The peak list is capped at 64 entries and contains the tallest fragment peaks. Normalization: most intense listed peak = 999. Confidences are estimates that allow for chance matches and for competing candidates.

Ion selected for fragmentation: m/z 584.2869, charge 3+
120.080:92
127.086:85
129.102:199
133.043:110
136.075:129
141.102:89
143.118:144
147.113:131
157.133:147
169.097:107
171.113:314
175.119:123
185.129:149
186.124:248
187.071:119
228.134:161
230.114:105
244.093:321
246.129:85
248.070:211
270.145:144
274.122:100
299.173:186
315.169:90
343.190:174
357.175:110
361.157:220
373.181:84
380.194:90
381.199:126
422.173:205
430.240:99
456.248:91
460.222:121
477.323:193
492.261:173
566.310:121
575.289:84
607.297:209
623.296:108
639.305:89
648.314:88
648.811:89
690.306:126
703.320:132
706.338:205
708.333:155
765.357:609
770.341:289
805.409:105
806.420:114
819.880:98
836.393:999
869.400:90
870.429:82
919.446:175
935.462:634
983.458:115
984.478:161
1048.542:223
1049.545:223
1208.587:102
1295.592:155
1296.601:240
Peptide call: LGGEVSC(cam)LVAGTK(cam)C(cam)DK (fairly confident)
Mods: carbamidomethylation on C7, carbamidomethylation on K13 and carbamidomethylation on C14
Molecular formula: C71H123N21O26S2
Theoretical neutral mass: 1749.8390 Da
Precursor error: -0.0 ppm
Explained intensity: 60%
Bond coverage: 13 of 15
Measured neutral mass: 1749.839 Da
Order taken from the database: L1-G2, C14-D15
Annotated peaks:
120.080:92 [none]
127.086:85 [none]
129.102:199 [y1-H2O]
133.043:110 [Imm-C(cam)]
136.075:129 [none]
141.102:89 [none]
143.118:144 [a2]
147.113:131 [y1]
157.133:147 [none]
169.097:107 [none]
171.113:314 [b2]
175.119:123 [none]
185.129:149 [none]
186.124:248 [none]
187.071:119 [GE internal]
228.134:161 [b3]
230.114:105 [AGT internal]
244.093:321 [GGE internal]
246.129:85 [C(cam)L-CO internal]
248.070:211 [SC(cam) internal]
270.145:144 [none]
274.122:100 [C(cam)L internal]
299.173:186 [none]
315.169:90 [none]
343.190:174 [none]
357.175:110 [b4]
361.157:220 [SC(cam)L internal]
373.181:84 [none]
380.194:90 [none]
381.199:126 [none]
422.173:205 [y3]
430.240:99 [none]
456.248:91 [b5]
460.222:121 [VSC(cam)L internal]
477.323:193 [none]
492.261:173 [none]
566.310:121 [none]
575.289:84 [none]
607.297:209 [y4]
623.296:108 [none]
639.305:89 [y11-H2O^2]
648.314:88 [y11^2]
648.811:89 [y11^2 iso1]
690.306:126 [none]
703.320:132 [b7]
706.338:205 [none]
708.333:155 [y5]
765.357:609 [y6]
770.341:289 [none]
805.409:105 [none]
806.420:114 [none]
819.880:98 [none]
836.393:999 [y7]
869.400:90 [none]
870.429:82 [none]
919.446:175 [none]
935.462:634 [y8]
983.458:115 [none]
984.478:161 [none]
1048.542:223 [y9]
1049.545:223 [y9 iso1]
1208.587:102 [y10]
1295.592:155 [y11]
1296.601:240 [y11 iso1]

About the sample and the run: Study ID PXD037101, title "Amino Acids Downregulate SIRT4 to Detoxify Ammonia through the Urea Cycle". Sample organism: Mus musculus. Conditions of this sample: material: liver; extract: carbamyl-lysine peptide immunoenrichment. The proteins were cleaved with trypsin. MS instrument: Orbitrap Fusion Lumos | fragmentation: HCD.